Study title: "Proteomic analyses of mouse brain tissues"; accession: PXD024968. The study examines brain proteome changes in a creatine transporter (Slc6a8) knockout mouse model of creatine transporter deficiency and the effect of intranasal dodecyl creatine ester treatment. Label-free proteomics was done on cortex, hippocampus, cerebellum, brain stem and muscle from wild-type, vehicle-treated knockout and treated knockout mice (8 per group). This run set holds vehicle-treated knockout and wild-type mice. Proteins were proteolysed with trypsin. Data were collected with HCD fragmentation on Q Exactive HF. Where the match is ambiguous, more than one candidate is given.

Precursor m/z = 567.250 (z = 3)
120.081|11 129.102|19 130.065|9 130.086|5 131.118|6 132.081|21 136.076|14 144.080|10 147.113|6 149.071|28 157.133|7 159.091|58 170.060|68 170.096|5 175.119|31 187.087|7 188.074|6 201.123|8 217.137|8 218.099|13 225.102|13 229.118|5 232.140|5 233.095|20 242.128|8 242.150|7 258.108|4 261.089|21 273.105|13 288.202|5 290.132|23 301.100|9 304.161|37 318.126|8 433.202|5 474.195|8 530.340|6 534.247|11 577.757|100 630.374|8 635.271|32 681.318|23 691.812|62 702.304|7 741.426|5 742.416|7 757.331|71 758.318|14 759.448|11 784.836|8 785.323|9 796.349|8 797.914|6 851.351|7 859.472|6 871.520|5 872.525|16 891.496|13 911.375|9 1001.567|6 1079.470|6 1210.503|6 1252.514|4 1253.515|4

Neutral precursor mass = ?
1698.728 Da; that is (m/z − 1.00728) times 3.

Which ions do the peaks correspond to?
175.12	y1 +R
304.16	y2 +E
433.20	y3 +E
534.25	y4 +T
681.32	y5 +F
796.35	y6 +D
911.38	y7 +D
577.76	y9++ +SR
635.27	y10++ +D
691.81	y11++ +I
757.33	y12++ +M
318.13	b2 +WM
1252.51	y10-NH3
290.13	a2
201.12	internal-ID-CO
229.12	internal-ID
474.20	internal-DSRD
120.08	imm(F)
159.09	imm(W)
1253.52	y10-NH3 iso1

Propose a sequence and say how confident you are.
1. WMIDSRDDFTEER, 0.99

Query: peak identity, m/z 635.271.
The peak at m/z 635.271 is assigned to y10++, which represents the last 10 residues (DSRDDFTEER), charge 2+.

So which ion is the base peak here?
Assignment for m/z 577.757: y9++, i.e. the last 9 residues (SRDDFTEER), charge 2+.